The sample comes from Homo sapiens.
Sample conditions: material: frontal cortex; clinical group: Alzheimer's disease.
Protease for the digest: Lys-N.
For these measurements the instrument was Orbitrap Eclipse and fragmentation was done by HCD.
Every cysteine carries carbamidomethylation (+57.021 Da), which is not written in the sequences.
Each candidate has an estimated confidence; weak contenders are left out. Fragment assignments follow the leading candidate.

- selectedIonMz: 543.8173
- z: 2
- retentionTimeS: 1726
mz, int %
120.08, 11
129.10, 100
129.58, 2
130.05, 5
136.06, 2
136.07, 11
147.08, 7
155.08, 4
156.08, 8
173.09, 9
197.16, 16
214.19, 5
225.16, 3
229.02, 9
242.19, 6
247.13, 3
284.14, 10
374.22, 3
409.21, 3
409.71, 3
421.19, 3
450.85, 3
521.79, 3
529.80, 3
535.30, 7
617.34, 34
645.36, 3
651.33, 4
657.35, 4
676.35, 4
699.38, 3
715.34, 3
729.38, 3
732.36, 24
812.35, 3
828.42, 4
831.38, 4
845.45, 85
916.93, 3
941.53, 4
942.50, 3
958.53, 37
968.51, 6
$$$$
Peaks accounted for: 147.08 = y1 | 617.34 = y5 | 732.36 = y6 | 845.45 = y7 | 958.53 = y8 | 242.19 = b2 | 130.05 = y1-NH3 | 715.34 = y6-NH3 | 828.42 = y7-NH3 | 225.16 = b2-NH3 | 214.19 = a2 | 535.30 = prec-NH3++
Matches:
1. KILDNRISQ [confident, 99%]
Modifications: none
Formula: C46H83N15O15
Monoisotopic mass: 1085.6193 Da
Error: +0.7 ppm
Explained intensity: 47%
Bond coverage: 5 of 8
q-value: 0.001
Source protein: Mannose-6-phosphate isomerase (MPI, P34949)
Residues: 60-68
Species: Homo sapiens
Precursor neutral mass: 1085.620 Da
Residues whose order the peaks leave open: N5-S8